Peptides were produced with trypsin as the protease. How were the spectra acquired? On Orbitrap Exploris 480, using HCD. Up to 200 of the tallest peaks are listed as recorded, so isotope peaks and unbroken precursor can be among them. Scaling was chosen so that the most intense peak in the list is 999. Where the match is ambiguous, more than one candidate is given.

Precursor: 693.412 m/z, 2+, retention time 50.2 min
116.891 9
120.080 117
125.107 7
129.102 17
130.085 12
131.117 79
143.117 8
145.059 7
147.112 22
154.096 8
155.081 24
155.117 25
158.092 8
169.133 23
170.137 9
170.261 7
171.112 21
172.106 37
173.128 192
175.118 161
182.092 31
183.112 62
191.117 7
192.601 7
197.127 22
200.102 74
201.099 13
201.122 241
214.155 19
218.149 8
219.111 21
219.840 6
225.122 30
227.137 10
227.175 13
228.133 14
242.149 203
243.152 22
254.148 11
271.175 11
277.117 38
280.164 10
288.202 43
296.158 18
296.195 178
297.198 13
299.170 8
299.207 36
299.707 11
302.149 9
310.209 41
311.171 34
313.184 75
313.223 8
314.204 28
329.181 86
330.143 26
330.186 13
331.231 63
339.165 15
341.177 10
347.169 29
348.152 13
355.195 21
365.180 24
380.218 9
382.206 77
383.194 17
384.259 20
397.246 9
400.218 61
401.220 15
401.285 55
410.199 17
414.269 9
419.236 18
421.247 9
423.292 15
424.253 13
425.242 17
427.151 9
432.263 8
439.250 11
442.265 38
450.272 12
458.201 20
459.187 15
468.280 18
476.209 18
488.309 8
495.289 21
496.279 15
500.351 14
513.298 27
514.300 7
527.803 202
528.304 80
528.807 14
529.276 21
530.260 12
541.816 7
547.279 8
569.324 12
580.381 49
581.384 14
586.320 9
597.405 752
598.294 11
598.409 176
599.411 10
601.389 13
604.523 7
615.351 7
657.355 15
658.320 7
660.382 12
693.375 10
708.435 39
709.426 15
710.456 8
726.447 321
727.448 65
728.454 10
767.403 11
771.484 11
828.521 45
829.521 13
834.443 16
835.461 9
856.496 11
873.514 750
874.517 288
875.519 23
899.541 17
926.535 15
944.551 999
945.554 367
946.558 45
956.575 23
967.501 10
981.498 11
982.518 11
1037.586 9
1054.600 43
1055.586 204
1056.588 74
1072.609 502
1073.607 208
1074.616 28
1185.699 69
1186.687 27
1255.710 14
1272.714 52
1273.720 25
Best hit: LSIQAFEPVLIR
Match probability: 90%
Alternatives: none
Molecular formula: C65H108N16O17 | Theoretical neutral mass: 1384.8078 Da | Explained intensity: 86% | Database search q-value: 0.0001 | Observed mass: 1384.809 Da | Order not shown by the fragments: none
Peak labels: F immonium = 120.080, y1-NH3 = 158.092, int PV-CO = 169.133, int QA-CO = 172.106, a2 = 173.128, y1 = 175.118, b2-H2O = 183.112, int AF-CO = 191.117, int PV = 197.127, int QA = 200.102, b2 = 201.122, int IQ-CO = 214.155, int AF = 219.111, int LI = 227.175, int IQ = 242.149, int IQ 13C = 243.152, y2-NH3 = 271.175, int FE = 277.117, y2 = 288.202, b3-H2O = 296.195, b3-H2O 13C = 297.198, int PVL = 310.209, int SIQ-H2O = 311.171, int IQA = 313.184, b3 = 314.204, int SIQ = 329.181, int AFE-H2O = 330.143, int SIQ 13C = 330.186, int QAF = 347.169, int AFE = 348.152, y3-NH3 = 384.259, int SIQA = 400.218, int SIQA 13C = 401.220, y3 = 401.285, a4 = 414.269, int PVLI = 423.292, b4-H2O = 424.253, int EPVL = 439.250, b4 = 442.265, int QAFE = 476.209, b5-H2O = 495.289, b5-NH3 = 496.279, y4 = 500.351, b5 = 513.298, b5 13C = 514.300, y9-H2O^2 = 527.803, y9-H2O^2 13C = 528.304, y9-H2O^2 13C2 = 528.807, y5-NH3 = 580.381, y5-NH3 13C = 581.384, y5 = 597.405, y5 13C = 598.409, y5 13C2 = 599.411, y6-H2O = 708.435, y6-NH3 = 709.426, y6 = 726.447, y6 13C = 727.448, y6 13C2 = 728.454, y7-NH3 = 856.496, y7 = 873.514, y7 13C = 874.517, y7 13C2 = 875.519, y8-H2O = 926.535, y8 = 944.551, y8 13C = 945.554, y8 13C2 = 946.558, y9-H2O = 1054.600, y9-NH3 = 1055.586, y9-NH3 13C = 1056.588, y9 = 1072.609, y9 13C = 1073.607, y9 13C2 = 1074.616, y10 = 1185.699, y11 = 1272.714, y11 13C = 1273.720